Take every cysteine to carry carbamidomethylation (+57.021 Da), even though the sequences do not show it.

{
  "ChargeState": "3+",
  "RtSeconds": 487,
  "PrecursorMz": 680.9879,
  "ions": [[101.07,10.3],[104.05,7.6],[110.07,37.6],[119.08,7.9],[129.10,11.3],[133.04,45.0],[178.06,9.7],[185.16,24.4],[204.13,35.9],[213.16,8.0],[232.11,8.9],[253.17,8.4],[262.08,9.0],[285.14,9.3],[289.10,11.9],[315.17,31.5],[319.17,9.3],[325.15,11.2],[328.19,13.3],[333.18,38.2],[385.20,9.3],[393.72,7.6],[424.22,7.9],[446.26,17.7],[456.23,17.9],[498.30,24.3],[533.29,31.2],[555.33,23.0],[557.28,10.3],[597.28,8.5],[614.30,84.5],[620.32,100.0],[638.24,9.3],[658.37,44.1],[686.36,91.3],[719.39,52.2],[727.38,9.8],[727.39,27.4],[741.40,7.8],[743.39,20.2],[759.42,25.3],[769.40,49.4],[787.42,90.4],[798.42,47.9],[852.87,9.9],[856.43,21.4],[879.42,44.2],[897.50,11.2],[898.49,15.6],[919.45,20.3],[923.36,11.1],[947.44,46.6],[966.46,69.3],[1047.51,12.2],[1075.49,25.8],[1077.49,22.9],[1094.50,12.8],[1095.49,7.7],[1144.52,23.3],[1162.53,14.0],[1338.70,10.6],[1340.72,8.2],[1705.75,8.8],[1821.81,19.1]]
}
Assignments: 101.07 [immonium Q], 104.05 [immonium M], 129.10 [y1-H2O], 133.04 [immonium C(cam)], 204.13 [y2], 253.17 [b2-NH3], 262.08 [int. TC], 289.10 [int. CQ], 315.17 [y3-H2O], 333.18 [y3], 385.20 [b7-H2O 2+], 446.26 [y4], 498.30 [b4], 533.29 [y5], 555.33 [b5], 620.32 [y6], 658.37 [a6], 686.36 [b6], 719.39 [y7], 759.42 [a7], 769.40 [b7-H2O], 787.42 [b7], 879.42 [y8], 919.45 [a8], 947.44 [b8], 966.46 [y9], 1047.51 [a9], 1075.49 [b9], 1077.49 [y10-NH3], 1144.52 [b10-H2O], 1162.53 [b10]
Hits: {"LRVEGMTCQSCVSSIEGK": 0.99}
Modified residues: only the fixed ones
Calculated monoisotopic mass: 2039.9438 Da
Error: -1.0 ppm
Share of listed intensity explained: 66%
Cleavages seen: 13 of 17
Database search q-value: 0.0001
Neutral mass: 2039.942 Da

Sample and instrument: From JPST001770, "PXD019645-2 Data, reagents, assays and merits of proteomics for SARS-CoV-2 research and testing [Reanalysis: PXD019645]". Enzymatic digestion was performed using trypsin. What were the spectra measured on? Orbitrap Fusion Lumos.